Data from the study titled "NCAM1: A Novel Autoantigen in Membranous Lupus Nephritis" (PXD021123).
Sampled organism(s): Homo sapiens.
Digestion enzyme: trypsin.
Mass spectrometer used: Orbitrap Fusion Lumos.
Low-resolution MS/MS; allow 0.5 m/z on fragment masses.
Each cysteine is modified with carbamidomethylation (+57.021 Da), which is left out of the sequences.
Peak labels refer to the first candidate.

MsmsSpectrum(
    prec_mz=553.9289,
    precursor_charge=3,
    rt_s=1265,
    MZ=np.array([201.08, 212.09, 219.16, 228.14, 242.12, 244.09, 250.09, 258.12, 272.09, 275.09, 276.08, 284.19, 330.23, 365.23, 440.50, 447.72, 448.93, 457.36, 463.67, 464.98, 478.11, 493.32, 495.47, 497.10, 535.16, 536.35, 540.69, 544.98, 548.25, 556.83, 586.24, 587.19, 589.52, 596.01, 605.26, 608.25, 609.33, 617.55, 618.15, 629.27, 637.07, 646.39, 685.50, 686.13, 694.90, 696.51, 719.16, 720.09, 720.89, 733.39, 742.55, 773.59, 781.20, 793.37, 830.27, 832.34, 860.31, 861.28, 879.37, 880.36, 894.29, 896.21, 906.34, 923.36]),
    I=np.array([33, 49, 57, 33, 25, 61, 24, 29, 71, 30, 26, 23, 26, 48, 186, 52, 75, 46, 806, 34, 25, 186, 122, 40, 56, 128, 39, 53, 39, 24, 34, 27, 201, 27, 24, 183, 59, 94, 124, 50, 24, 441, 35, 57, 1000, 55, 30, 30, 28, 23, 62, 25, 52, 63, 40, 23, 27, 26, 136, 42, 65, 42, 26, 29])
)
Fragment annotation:
493.32	y5
608.25	y6 +N(deam)
793.37	y8 +GK
447.72	y9++ +T
540.69	y11++ +GE
589.52	y12++ +P
618.15	y13++ +G
646.39	y14++ +G
694.90	y15++ +P
463.67	y15+++
272.09	b3 +DGV
906.34	b11-H2O
244.09	a3
609.33	y6 13C
Best candidate: DGVPGGPGETGKN(deam)GGFGR, 90%
Mods: deamidation on N13
Elemental formula: C69H106N22O26
Monoisotopic mass: 1658.7649 Da
Precursor mass error: +0.0 ppm
Bonds covered: 9 of 17
Protein match: Collagen alpha-3(VI) chain (COL6A3, P12111)
Organism: Homo sapiens
Precursor neutral mass: 1658.765 Da
Order taken from the database: D1-V3, G8-E9, G11-K12, G14-R18